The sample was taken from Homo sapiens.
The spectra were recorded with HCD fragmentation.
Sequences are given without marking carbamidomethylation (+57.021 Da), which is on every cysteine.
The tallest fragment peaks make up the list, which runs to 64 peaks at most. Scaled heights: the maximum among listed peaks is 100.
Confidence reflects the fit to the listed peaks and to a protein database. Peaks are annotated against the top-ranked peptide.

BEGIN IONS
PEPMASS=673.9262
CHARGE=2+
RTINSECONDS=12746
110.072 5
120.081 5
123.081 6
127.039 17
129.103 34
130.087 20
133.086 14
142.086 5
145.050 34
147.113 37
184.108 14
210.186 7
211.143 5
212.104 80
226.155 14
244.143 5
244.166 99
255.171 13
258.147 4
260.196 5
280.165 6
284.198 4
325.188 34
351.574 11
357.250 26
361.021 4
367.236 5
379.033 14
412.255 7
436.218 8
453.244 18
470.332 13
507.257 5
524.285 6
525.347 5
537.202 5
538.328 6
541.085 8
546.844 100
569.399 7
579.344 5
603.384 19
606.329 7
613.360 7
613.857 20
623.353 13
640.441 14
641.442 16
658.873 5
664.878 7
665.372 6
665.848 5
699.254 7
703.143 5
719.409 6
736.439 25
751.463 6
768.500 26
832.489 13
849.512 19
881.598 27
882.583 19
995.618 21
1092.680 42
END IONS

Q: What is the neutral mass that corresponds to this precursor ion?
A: First m/z − 1.00728, then × 2: 1345.838 Da.

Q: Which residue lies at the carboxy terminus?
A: Residue: lysine (K).

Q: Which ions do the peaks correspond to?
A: 546.844 -> y10 2+, 244.166 -> y2, 212.104 -> int PN, 1092.680 -> y10, 147.113 -> y1, 325.188 -> int LPN, 129.103 -> y1-H2O, 768.500 -> y7, 357.250 -> y3, 995.618 -> y9, 130.087 -> y1-NH3, 603.384 -> y11 2+, 453.244 -> int PNIQ, 226.155 -> y2-H2O, 184.108 -> int PN-CO, 640.441 -> y6, 623.353 -> int PNIQAV, 255.171 -> b2, 470.332 -> y4, 569.399 -> y5, 412.255 -> int IQAV, 538.328 -> y10-NH3 2+, 524.285 -> int PNIQA, 142.086 -> b1, 211.143 -> int LP, 284.198 -> int AVL

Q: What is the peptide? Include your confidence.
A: (+42.01)-VLPNIQAVLLPK (prob. 99%)

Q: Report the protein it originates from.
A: Histone H2A type 1-A (H2AC1, Q96QV6), residues 108 to 119 (other genes whose proteins hold it: 12).

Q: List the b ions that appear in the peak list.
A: b1 and b2.